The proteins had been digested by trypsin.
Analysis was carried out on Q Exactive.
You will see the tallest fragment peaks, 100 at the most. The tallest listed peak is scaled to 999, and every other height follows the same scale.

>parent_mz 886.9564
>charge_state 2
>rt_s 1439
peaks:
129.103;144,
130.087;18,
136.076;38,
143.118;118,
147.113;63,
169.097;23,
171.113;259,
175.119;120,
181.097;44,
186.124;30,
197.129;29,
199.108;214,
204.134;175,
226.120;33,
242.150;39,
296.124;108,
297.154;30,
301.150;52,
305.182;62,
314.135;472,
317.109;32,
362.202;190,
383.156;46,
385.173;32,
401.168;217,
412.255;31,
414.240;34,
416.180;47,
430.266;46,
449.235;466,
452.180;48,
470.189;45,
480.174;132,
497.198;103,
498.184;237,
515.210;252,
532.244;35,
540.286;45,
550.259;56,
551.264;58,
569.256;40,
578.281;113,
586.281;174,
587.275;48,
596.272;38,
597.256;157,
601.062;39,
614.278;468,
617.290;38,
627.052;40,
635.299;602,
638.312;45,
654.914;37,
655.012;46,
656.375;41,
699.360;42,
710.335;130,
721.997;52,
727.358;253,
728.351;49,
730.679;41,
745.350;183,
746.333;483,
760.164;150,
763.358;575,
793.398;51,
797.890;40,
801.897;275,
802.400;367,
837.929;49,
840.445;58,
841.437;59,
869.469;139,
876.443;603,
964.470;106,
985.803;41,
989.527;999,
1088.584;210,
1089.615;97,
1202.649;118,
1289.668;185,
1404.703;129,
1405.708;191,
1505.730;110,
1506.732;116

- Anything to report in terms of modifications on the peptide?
  No, there is none to report.

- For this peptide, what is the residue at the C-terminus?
  Lysine (K).

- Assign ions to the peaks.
  y10	989.527
y9	876.443
y7	635.299
y8	763.358
y8-NH3	746.333
int(PTD)	314.135
int(PTDSNV)	614.278
y5	449.235
y16++ 13C	802.400
y16++	801.897
b2	171.113
int(PTDSN)	515.210
int(PTDS)	401.168
int(PT)	199.108
y11	1088.584
y14 13C	1405.708
y4	362.202
y13	1289.668
y8-H2O	745.350
y2	204.134
y1-H2O	129.103
y14	1404.703
y12	1202.649
a2	143.118
y15 13C	1506.732
y6	578.281
y15	1505.730
int(PTD-H2O)	296.124
y1	147.113
y3	305.182
int(SNV)	301.150
y16-NH3++	793.398
int(DSNV)	416.180
int(PT-H2O)	181.097
int(IQ)	242.150
y7-H2O	617.290
int(APTD)	385.173
int(DSN)	317.109
int(LIQG)	412.255
y2-H2O	186.124
int(AP)	169.097
y1-NH3	130.087

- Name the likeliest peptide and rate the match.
  * VAPTDSNVLIQGESGTGK (prob. 99%)

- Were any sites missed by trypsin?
  No missed sites.

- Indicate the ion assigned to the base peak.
  The ion at m/z 989.527 is y10, corresponding to the last 10 residues (LIQGESGTGK), charge 1+.

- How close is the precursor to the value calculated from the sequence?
  Computed m/z 886.9549, giving +1.7 ppm error.

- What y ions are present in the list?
  y1, y2, y3, y4, y5, y6, y7, y8, y9, y10, y11, y12, y13, y14, y15 and y16.